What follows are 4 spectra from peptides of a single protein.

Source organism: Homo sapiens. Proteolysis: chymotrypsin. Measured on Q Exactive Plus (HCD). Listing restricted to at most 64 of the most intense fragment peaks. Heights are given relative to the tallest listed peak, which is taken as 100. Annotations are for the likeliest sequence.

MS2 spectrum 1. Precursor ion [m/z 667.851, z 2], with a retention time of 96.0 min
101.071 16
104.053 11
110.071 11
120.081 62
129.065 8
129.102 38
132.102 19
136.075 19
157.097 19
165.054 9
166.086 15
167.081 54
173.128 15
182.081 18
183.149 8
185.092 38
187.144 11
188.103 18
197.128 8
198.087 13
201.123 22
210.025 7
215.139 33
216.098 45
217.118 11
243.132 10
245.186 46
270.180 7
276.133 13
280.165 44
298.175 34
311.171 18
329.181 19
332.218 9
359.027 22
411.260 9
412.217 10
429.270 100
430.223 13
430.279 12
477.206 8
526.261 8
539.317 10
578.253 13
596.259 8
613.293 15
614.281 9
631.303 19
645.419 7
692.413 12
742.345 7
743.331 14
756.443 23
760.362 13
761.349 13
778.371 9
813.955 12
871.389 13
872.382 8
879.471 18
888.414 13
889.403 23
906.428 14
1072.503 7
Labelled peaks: 132.102 (y1), 245.186 (y2), 332.218 (y3), 429.270 (y4), 216.098 (b2), 329.181 (b3), 631.303 (b6), 778.371 (b7), 906.428 (b8), 411.260 (y4-H2O), 539.317 (y5-H2O), 198.087 (b2-H2O), 311.171 (b3-H2O), 412.217 (b4-H2O), 526.261 (b5-H2O), 613.293 (b6-H2O), 614.281 (b6-NH3), 760.362 (b7-H2O), 761.349 (b7-NH3), 888.414 (b8-H2O), 889.403 (b8-NH3), 1072.503 (b10-H2O), 188.103 (a2), 157.097 (internal PS-CO), 167.081 (internal PS-H2O), 173.128 (internal SL-CO), 185.092 (internal PS), 187.144 (internal TL-CO), 197.128 (internal TL-H2O), 201.123 (internal SL), 215.139 (internal TL), 276.133 (internal FQ), 280.165 (internal PSL-H2O), 298.175 (internal PSL), 477.206 (internal NSFQ), 101.071 (Q immonium), 120.081 (F immonium)
Candidate peptides:
* NTLTNSFQPSLL: high

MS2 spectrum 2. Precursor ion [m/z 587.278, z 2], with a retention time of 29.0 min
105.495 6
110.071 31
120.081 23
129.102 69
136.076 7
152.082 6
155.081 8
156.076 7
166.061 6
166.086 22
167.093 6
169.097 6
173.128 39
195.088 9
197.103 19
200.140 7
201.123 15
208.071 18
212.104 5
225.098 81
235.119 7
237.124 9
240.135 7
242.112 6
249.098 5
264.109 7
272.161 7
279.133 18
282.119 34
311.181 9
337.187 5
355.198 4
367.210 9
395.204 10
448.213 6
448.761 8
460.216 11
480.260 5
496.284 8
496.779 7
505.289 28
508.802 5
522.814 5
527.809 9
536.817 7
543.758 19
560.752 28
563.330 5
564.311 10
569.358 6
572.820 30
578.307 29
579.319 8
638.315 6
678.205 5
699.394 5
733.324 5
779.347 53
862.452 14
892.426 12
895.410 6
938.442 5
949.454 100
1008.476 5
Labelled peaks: 279.133 (y2), 779.347 (y6), 892.426 (y7), 949.454 (y8), 543.758 (y9(2+)), 225.098 (b2), 282.119 (b3), 395.204 (b4), 895.410 (b8), 448.213 (b8(2+)), 264.109 (b3-H2O), 197.103 (a2), 367.210 (a4), 167.093 (internal HG-CO), 195.088 (internal HG), 110.071 (H immonium), 136.076 (Y immonium)
Candidate peptides:
* SHGLPRC(cam)SPY: high

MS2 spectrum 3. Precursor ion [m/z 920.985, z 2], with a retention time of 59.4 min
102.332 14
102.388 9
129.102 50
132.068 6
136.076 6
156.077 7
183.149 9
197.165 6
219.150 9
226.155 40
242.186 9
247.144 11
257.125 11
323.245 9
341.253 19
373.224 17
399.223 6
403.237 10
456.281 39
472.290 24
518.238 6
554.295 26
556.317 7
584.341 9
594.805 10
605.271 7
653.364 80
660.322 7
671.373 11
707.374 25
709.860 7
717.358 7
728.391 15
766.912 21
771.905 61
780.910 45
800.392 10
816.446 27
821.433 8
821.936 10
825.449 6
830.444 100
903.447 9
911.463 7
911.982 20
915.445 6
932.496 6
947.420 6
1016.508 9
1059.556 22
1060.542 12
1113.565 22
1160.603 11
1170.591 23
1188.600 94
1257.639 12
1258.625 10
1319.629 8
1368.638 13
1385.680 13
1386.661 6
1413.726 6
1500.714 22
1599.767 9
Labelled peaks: 556.317 (y4), 653.364 (y5), 1016.508 (y8), 1113.565 (y9), 1170.591 (y10), 1257.639 (y11), 1385.680 (y12), 1500.714 (y13), 1599.767 (y14), 800.392 (y14(2+)), 242.186 (b2), 341.253 (b3), 456.281 (b4), 584.341 (b5), 671.373 (b6), 728.391 (b7), 825.449 (b8), 1059.556 (b10), 1188.600 (b11), 594.805 (b11(2+)), 1413.726 (b13), 707.374 (b13(2+)), 780.910 (b14(2+)), 830.444 (b15(2+)), 1368.638 (y12-NH3), 323.245 (b3-H2O), 771.905 (b14-H2O(2+)), 821.433 (b15-H2O(2+)), 821.936 (b15-NH3(2+)), 1160.603 (a11), 911.982 (precursor-H2O(2+)), 219.150 (internal FV-CO), 226.155 (internal PK), 247.144 (internal FV), 373.224 (internal PKF), 472.290 (internal PKFV), 136.076 (Y immonium)
Candidate peptides:
* KLVDQSGPPHEPKFVY: high

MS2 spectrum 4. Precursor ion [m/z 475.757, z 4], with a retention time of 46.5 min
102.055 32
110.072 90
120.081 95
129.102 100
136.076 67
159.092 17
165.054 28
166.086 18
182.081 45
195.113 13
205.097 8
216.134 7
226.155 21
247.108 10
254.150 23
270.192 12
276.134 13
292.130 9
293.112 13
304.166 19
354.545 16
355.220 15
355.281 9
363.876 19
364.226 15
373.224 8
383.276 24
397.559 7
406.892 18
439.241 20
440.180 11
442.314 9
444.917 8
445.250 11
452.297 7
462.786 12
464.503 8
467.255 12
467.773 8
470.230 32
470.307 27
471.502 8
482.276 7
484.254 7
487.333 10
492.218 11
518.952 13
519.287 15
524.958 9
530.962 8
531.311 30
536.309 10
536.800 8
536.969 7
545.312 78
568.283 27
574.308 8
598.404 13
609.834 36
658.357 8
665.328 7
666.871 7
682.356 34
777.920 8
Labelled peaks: 182.081 (y1), 682.356 (y5), 270.192 (b2), 383.276 (b3), 470.307 (b4), 598.404 (b5), 364.226 (b6(2+)), 545.312 (b10(2+)), 363.876 (b10(3+)), 609.834 (b11(2+)), 406.892 (b11(3+)), 658.357 (b12(2+)), 439.241 (b12(3+)), 530.962 (b14(3+)), 292.130 (y2-H2O), 293.112 (y2-NH3), 440.180 (y3-NH3), 665.328 (y5-NH3), 452.297 (b4-H2O), 355.220 (b6-H2O(2+)), 467.773 (b9-H2O(2+)), 536.309 (b10-H2O(2+)), 536.800 (b10-NH3(2+)), 355.281 (a3), 442.314 (a4), 471.502 (precursor-NH3(4+)), 216.134 (internal SK), 226.155 (internal PK), 276.134 (internal FQ), 373.224 (internal PKF), 102.055 (E immonium), 110.072 (H immonium), 120.081 (F immonium), 136.076 (Y immonium)
Candidate peptides:
* RLLSKEGPAHEPKFQY: high

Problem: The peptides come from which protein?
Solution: Double-stranded RNA-specific adenosine deaminase (ADAR, P55265).

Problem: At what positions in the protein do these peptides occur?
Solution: SHGLPRCSPY (484-493), RLLSKEGPAHEPKFQY (633-648), KLVDQSGPPHEPKFVY (745-760), NTLTNSFQPSLL (853-864).

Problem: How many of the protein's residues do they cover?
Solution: Of the 1226 residues in the protein, the peptides cover 54, or 4%.